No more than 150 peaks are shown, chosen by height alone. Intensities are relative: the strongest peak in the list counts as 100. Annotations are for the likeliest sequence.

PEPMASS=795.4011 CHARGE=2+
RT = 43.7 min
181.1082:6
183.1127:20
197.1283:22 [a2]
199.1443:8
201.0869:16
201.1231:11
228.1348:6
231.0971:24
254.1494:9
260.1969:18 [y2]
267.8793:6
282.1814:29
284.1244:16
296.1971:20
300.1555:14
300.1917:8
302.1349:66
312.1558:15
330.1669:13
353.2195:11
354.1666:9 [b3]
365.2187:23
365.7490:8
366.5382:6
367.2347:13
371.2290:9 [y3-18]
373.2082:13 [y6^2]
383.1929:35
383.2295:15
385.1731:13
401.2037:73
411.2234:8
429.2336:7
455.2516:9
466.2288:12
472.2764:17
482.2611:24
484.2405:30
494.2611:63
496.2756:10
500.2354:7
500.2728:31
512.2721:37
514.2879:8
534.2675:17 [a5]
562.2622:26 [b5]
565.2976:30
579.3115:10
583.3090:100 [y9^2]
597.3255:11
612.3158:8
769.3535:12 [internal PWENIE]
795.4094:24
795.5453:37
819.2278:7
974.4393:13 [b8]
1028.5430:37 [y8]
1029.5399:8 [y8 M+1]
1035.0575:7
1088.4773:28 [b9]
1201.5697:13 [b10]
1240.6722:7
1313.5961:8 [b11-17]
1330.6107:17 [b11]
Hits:
  [Gln->pyro-Glu]-QLEAHPWENIEIK: secure, 99%
Calculated mass: 1588.7886 Da | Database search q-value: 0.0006 | Measured neutral mass: 1588.788 Da | Residues whose order the peaks leave open: Q1-E3, P6-W7, I12-K13

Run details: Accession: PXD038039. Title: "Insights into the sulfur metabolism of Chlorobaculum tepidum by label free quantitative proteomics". Taxonomy: Chlorobaculum tepidum TLS. Conditions of this sample: material: extracellular sulfur globules; time: 40 hours post incubation. The digest was prepared with trypsin. Fragmentation was done with HCD.